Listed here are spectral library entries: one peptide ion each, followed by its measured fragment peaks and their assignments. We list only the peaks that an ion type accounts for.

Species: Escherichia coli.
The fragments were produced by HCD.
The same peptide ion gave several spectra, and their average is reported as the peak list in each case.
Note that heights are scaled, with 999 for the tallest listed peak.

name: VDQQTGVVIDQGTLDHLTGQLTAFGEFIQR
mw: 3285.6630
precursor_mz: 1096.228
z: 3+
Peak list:
303.178,560 "y2" / 387.188,228 "internal GTLD" / 563.333,240 "y4" / 725.378,275 "y13-H2O²⁺" / 749.393,624 "y6" / 859.454,268 "y15²⁺" / 896.464,702 "y7" / 967.500,623 "y8"
1044.534,152 "b20-H2O²⁺" / 1052.545,390 "y19²⁺" / 1068.547,985 "y9" / 1108.065,492 "y20-NH3²⁺" / 1116.579,438 "y20²⁺" / 1174.095,770 "y21²⁺" / 1181.631,525 "y10" / 1230.636,919 "y22²⁺"
1280.167,572 "y23²⁺" / 1366.708,763 "y12" / 1467.755,999 "y13" / 1580.835,388 "y14" / 1717.891,592 "y15"
Conf.: confident

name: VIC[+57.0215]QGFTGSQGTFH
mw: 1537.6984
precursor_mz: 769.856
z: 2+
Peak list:
120.081,226 "imm F" / 133.043,999 "imm C(cam)" / 156.077,845 "y1" / 185.165,992 "a2" / 213.160,388 "b2" / 303.145,304 "y2" / 346.119,337 "internal C[+57.0215]QG" / 373.190,651 "b3"
461.215,378 "y4" / 572.249,195 "y5-NH3" / 676.308,163 "y6" / 733.325,516 "y7" / 734.338,187 "y7 M+1" / 834.376,641 "y8" / 981.442,207 "y9" / 1038.470,767 "y10"
1149.506,335 "y11-NH3"
Conf.: confident